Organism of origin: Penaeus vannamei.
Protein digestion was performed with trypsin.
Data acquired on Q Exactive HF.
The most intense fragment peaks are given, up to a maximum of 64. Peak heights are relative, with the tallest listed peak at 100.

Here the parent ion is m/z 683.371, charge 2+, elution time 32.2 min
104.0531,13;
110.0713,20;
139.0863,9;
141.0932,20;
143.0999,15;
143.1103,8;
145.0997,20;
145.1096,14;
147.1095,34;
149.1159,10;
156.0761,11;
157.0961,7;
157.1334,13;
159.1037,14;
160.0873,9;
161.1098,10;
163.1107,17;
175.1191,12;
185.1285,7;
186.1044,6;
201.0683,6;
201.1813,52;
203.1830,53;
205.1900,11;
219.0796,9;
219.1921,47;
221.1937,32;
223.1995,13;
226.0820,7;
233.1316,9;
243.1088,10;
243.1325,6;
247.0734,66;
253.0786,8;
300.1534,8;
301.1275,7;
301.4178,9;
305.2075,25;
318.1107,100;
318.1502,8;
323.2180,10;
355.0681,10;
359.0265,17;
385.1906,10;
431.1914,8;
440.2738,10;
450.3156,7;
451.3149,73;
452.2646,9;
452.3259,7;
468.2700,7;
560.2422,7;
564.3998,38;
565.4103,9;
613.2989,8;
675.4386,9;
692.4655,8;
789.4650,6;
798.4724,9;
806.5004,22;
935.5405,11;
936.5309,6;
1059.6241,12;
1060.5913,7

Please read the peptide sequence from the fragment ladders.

The precursor at m/z 683.371 with charge 2+ has a neutral mass of 1364.727 Da.

y ladder from the C-terminus, baseline water + proton = 19.018:
y1 451.3149: +432.2971 = K(+304.21)
y2 564.3998: +113.0849 = L/I
y3 692.4655: +128.0657 = Q
y4 806.5004: +114.0349 = N
y5 935.5405: +129.0401 = E
From the final y ion to the whole peptide (MH+): 430.19 = unidentified residues

b ladder, starting at 1.007 for a proton, read from the N-terminus:
b2 247.0734: +246.0661 = a gap consistent with D + M
b3 318.1107: +71.0373 = A
b4 431.1914: +113.0807 = L/I
b5 560.2422: +129.0508 = E

Reading, N- to C-terminus: [246.0661 Da]ALENQLK(+304.21) (unresolved stretches are given as masses). Any L could be I.

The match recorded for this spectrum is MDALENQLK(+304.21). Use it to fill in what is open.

246.0661 Da is MD, whose residues add up to 246.067.
Its calculated mass is 1364.728 Da, and the precursor gives 1364.727.

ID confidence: 0.99
Peak identities: 451.3149 is y1, 564.3998 is y2, 692.4655 is y3, 806.5004 is y4, 935.5405 is y5, 468.2700 is y5++, 247.0734 is b2, 318.1107 is b3, 431.1914 is b4, 560.2422 is b5, 675.4386 is y3-NH3, 789.4650 is y4-NH3, 219.0796 is a2, 300.1534 is int DAL, 104.0531 is imm M